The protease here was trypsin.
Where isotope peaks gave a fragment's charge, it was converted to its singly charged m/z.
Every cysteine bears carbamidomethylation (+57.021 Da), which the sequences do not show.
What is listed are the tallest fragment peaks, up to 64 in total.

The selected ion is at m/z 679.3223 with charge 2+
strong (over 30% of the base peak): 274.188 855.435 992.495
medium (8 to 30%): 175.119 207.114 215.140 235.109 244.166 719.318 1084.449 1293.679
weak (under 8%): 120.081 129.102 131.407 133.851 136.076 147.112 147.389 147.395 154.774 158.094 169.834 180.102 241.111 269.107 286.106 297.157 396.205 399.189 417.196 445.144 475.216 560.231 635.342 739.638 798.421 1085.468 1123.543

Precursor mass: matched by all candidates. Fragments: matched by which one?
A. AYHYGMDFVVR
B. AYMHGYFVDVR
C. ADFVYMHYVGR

B fits best.

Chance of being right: 99%
Marked peaks:
- immonium F, 120.08
- immonium Y, 136.08
- y1-17, 158.09
- y1, 175.12
- a2, 207.11
- b2, 235.11
- internal MH-28, 241.11
- internal MH, 269.11
- y2, 274.19
- b5, 560.23
- y5, 635.34
- y6, 798.42
- y7, 855.44
- y8, 992.50
- b9, 1084.45
- y9, 1123.54